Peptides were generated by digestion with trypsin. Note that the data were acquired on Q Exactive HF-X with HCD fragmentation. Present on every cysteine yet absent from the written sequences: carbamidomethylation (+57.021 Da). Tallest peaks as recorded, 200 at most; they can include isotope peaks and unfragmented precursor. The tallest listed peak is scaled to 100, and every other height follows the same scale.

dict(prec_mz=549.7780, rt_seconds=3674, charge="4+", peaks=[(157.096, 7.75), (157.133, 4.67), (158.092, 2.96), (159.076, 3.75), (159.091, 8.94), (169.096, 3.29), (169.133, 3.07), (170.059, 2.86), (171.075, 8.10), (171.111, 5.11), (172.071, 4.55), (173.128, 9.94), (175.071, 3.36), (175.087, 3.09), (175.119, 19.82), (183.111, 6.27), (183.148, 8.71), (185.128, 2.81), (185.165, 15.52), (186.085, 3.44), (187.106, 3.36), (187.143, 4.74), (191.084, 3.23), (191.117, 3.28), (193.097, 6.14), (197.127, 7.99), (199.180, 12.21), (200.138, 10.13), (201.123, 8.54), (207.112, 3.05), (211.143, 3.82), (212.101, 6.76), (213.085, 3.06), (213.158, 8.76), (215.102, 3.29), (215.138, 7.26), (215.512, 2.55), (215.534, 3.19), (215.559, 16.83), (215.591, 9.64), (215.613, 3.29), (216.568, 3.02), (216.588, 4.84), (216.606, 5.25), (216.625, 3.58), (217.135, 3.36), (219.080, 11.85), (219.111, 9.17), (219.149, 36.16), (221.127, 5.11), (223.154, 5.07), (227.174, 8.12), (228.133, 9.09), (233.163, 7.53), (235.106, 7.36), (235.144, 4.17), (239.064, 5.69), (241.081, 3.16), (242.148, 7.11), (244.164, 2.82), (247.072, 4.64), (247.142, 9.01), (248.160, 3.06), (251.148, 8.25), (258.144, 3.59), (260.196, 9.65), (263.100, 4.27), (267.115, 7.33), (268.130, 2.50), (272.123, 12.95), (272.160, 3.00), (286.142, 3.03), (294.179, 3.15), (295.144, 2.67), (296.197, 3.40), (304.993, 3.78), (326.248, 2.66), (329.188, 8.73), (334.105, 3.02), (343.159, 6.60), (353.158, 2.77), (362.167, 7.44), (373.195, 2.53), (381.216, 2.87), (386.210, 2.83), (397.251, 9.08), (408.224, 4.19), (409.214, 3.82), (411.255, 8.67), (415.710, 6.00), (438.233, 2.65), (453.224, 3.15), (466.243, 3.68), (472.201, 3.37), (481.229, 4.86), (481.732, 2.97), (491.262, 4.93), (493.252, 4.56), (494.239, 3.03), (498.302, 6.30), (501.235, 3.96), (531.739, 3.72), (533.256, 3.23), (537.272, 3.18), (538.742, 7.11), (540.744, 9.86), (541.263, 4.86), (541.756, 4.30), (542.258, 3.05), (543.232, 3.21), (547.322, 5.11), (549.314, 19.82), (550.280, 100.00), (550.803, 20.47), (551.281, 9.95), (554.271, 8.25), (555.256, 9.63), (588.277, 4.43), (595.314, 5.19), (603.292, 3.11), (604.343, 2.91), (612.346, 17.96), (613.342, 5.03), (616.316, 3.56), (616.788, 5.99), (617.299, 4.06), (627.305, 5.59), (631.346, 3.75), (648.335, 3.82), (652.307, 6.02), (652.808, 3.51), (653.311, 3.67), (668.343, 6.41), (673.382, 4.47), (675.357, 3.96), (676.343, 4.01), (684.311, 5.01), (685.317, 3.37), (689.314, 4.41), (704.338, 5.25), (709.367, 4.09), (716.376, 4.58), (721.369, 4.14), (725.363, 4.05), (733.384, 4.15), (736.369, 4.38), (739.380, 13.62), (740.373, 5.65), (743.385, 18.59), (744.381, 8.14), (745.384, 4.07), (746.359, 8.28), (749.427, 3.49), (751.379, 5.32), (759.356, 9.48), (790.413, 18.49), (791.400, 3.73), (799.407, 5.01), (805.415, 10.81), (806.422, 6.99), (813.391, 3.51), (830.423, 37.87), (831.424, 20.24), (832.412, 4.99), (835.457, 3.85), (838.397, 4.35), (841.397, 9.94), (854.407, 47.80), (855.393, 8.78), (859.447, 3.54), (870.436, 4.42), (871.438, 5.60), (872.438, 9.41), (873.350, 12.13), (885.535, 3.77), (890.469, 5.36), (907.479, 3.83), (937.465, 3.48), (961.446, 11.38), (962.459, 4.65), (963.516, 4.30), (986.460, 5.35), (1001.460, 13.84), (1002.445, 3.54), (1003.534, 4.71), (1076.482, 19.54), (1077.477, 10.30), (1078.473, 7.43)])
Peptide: NGTVIHGTIAGVDMSMNTHLK, 99%
Modifications: none | Molecular formula: C92H154N28O30S2 | Calculated monoisotopic mass: 2195.0827 Da | Share of listed intensity explained: 22% | Bonds covered: 12 of 20 | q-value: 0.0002 | Precursor neutral mass: 2195.083 Da | Residues whose order the peaks leave open: N1-G2, T3-I9, L20-K21
Fragment matches:
172.071 b2
228.133 internal AGV
242.148 internal IAG
258.144 internal GTV
260.196 y2
272.123 internal GVD
272.160 internal GTI
334.105 internal DMS
343.159 internal AGVD
353.158 internal NTH
397.251 y3
409.214 internal IHGT
415.710 y7(2+)
438.233 b9-18(2+)
481.229 y8(2+)
481.732 y8(2+) iso1
498.302 y4
538.742 y9(2+)
588.277 y10(2+)
595.314 y5-17
612.346 y5
616.788 y11(2+)
652.307 y12(2+)
652.808 y12(2+) iso1
653.311 y12(2+) iso2
725.363 y6-18
743.385 y6
813.391 y7-17
830.423 y7
831.424 y7 iso1
841.397 b17-17(2+)
961.446 y8
1003.534 b11-18
1076.482 y9
1077.477 y9 iso1
1078.473 y9 iso2
Probable co-eluting peptide: VFDAIM[+15.9949]NFK, charge 2, m/z 550.78; its peaks: b2 247.142, y2 294.179, b3 362.167, y3 408.224, y4 555.256, y5 668.343, y6 739.380, y7 854.407